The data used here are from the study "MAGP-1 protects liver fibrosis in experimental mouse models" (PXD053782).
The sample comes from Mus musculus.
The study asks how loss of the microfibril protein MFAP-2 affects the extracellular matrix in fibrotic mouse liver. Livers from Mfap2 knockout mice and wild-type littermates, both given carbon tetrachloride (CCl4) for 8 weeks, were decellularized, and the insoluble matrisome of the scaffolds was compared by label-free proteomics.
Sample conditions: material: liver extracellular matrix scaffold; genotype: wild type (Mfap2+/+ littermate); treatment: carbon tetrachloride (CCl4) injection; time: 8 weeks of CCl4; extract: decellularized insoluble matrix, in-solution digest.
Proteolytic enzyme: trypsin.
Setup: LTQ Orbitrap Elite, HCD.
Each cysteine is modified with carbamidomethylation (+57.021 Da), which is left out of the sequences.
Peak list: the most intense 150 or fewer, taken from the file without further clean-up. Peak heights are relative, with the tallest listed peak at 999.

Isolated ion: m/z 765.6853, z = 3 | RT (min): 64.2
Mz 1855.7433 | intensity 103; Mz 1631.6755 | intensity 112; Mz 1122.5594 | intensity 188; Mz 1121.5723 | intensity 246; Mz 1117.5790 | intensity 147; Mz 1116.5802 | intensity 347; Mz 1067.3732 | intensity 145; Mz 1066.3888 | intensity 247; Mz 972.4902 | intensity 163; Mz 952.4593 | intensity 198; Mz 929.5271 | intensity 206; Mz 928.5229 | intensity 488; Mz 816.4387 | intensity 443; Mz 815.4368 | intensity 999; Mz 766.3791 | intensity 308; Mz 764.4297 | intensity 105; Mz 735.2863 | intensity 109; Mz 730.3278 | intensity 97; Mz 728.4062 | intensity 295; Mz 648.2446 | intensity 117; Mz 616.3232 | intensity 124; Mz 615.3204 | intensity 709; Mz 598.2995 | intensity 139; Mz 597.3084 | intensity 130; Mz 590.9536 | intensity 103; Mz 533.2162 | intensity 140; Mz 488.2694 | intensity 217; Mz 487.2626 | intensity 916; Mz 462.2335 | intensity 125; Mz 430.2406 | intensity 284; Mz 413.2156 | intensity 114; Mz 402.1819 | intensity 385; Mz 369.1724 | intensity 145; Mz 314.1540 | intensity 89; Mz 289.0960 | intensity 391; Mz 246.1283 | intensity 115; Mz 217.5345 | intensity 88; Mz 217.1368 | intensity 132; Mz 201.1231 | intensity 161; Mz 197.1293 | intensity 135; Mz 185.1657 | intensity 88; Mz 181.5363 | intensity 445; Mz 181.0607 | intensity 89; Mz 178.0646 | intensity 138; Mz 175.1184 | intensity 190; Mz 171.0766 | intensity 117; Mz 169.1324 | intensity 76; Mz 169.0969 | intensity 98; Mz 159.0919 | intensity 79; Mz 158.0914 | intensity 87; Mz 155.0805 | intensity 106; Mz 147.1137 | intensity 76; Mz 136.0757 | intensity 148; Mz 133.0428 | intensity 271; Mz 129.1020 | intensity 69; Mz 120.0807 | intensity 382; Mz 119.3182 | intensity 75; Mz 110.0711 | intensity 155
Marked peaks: 175.1184 y1 +R; 430.2406 y4 +PAS; 487.2626 y5 +G; 615.3204 y6 +Q; 728.4062 y7 +I; 815.4368 y8 +S; 928.5229 y9 +L; 1116.5802 y11 +GM; 289.0960 b2 +CQ; 402.1819 b3 +L; 533.2162 b4 +M; 648.2446 b5 +D; 735.2863 b6 +S; 1066.3888 b9 +SED; 158.0914 y1-NH3; 413.2156 y4-NH3; 597.3084 y6-H2O; 598.2995 y6-NH3; 133.0428 a1; 155.0805 int. GP; 169.0969 int. PA; 201.1231 int. LS; 488.2694 y5 13C; 616.3232 y6 13C; 816.4387 y8 13C; 929.5271 y9 13C; 1117.5790 y11 13C
Shortlist: {"CQLMDSSEDLGMLSIQGPASR": 0.99}
Modified residues: only the fixed ones
Elemental formula: C92H155N27O35S3
Error: -0.0 ppm
Intensity explained: 63%
Bond coverage: 14 of 20
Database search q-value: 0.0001
Source protein: Sarcosine dehydrogenase, mitochondrial (Sardh, Q99LB7)
Position in protein: 672-692
Species: Mus musculus
Precursor neutral mass: 2294.034 Da
Residues whose order the peaks leave open: C1-Q2, S7-D9, G11-M12, P18-S20